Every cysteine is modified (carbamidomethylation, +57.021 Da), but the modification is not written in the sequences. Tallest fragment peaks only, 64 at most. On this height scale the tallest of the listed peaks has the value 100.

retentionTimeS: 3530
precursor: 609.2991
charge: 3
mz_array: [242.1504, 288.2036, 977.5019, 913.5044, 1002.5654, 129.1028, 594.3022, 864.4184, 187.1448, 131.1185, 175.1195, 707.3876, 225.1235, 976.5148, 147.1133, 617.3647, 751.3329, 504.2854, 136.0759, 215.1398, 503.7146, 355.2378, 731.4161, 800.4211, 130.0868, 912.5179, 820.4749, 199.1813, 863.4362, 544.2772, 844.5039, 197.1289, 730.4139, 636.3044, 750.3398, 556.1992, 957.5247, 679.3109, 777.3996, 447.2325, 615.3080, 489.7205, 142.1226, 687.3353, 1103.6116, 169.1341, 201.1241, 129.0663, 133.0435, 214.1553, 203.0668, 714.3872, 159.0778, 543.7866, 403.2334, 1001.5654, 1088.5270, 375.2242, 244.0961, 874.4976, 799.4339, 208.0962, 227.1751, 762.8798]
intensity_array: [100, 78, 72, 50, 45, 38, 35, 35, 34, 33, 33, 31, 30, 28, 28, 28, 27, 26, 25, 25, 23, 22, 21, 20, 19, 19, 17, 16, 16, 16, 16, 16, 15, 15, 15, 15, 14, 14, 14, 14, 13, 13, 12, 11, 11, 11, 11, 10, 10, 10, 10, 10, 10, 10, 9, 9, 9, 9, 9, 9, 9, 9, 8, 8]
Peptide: SDVEDHSVHLLFSANR
Probability: 90%
Mods: none
Elemental formula: C78H120N24O27
Cleavages seen: 8 of 15
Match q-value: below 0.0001
From protein: Thymidylate kinase (DTYMK, P23919)
Peaks accounted for: 175.1195: y1 +R | 447.2325: y4 +SAN | 594.3022: y5 +F | 707.3876: y6 +L | 820.4749: y7 +L | 957.5247: y8 +H | 762.8798: y13²⁺ | 203.0668: b2 +SD | 503.7146: b9²⁺

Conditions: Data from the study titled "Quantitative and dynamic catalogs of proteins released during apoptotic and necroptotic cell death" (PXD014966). The biological source of the sample is Homo sapiens. Conditions of this sample: time: 3 h; method: label-free. The protease used was trypsin. Acquired with HCD fragmentation.